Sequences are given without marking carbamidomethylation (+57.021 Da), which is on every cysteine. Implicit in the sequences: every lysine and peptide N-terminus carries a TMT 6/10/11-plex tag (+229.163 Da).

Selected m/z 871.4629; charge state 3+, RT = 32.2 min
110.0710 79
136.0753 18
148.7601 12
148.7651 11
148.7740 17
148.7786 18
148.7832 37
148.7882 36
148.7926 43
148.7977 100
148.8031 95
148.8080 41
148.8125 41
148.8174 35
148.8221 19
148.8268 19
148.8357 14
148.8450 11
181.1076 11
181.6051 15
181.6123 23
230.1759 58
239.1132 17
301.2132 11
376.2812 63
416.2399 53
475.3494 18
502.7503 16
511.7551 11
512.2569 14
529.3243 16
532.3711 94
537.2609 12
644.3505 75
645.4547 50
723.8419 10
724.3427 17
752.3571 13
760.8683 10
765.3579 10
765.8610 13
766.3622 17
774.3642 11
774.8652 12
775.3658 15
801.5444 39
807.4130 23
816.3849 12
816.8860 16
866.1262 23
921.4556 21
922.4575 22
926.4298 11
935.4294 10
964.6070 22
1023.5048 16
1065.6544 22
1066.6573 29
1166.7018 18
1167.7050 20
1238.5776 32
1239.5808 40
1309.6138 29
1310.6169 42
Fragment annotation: y1 at 376.2812, y2 at 475.3494, y3 at 532.3711, y4 at 645.4547, y6 at 801.5444, y7 at 964.6070, y8 at 1065.6544, y9 at 1166.7018, b1 at 301.2132, b2 at 416.2399, b3 at 529.3243, b4 at 644.3505, b5 at 807.4130, b6 at 921.4556, b9 at 1238.5776, b10 at 1309.6138, b11++ at 723.8419, b12++ at 774.3642, b12-H2O++ at 765.3579, b12-NH3++ at 765.8610, b13-NH3++ at 816.3849, b15-NH3++ at 926.4298, internal HT at 239.1132, immonium H at 110.0710, immonium Y at 136.0753, b11++ iso1 at 724.3427, b12-NH3++ iso1 at 766.3622, b12++ iso1 at 774.8652, b12++ iso2 at 775.3658, b13-NH3++ iso1 at 816.8860, b6 iso1 at 922.4575, y8 iso1 at 1066.6573, y9 iso1 at 1167.7050, b9 iso1 at 1239.5808, b10 iso1 at 1310.6169
Proposed peptides: {"ADIDYNTSEAHTTYGVIGVK": "very high, 99%"}
Modifications: only the fixed ones
Formula: C110[13C]8H184N26[15N]2O38
Monoisotopic mass: 2611.3535 Da
Precursor error: +5.1 ppm
Intensity explained: 56%
Cleavages seen: 16 of 19
Source protein: Small ribosomal subunit protein uS3 (rpsC, P0A7V5)
Organism: Escherichia coli
Measured neutral mass: 2611.367 Da
Stretches of unproven order: T7-E9, G15-V16

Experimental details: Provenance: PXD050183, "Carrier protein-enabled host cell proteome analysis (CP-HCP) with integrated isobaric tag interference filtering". Biological source: Escherichia coli. Recorded for this sample: strain: DH5-alpha; material: cell lysate digest; medium: LB broth. Digest: trypsin. The mass spectrometer used was Orbitrap Fusion, with HCD as the fragmentation method.